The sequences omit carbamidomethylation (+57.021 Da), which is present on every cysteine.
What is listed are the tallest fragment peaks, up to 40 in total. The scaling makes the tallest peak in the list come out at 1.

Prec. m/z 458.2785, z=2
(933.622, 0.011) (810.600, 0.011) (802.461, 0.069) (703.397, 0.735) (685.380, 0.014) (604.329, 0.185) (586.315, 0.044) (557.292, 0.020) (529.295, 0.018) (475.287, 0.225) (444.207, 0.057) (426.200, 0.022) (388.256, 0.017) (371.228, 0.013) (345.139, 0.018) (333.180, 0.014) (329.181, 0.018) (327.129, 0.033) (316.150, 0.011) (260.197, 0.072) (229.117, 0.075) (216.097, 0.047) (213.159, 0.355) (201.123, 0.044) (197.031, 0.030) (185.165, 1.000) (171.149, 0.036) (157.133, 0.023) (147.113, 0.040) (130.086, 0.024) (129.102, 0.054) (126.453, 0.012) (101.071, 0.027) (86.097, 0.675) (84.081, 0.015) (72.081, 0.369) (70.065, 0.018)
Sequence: LVVESQLK
Match probability: 99%
Chemical formula: C41H74N10O13; Calculated mass: 914.5437 Da; Cleavages seen: 7 of 7; Species: Sordaria macrospora; Neutral mass: 914.542 Da; Stretches of unproven order: none
Fragment assignments: 72.081 = immonium V, 84.081 = immonium K-NH3, 86.097 = immonium L/I, 101.071 = immonium Q, 129.102 = y1-H2O, 130.086 = y1-NH3, 147.113 = y1, 185.165 = a2, 201.123 = internal VE-CO, 213.159 = b2, 216.097 = internal SQ, 229.117 = internal VE, 260.197 = y2, 316.150 = internal VES, 327.129 = internal ESQ-H2O, 329.181 = internal SQL, 345.139 = internal ESQ, 371.228 = y3-NH3, 388.256 = y3, 444.207 = internal VESQ, 475.287 = y4, 586.315 = y5-H2O, 604.329 = y5, 685.380 = y6-H2O, 703.397 = y6, 802.461 = y7

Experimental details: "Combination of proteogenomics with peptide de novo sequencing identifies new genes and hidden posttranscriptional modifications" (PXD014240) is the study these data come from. The origin of the sample is Sordaria macrospora. The proteins were cleaved with trypsin.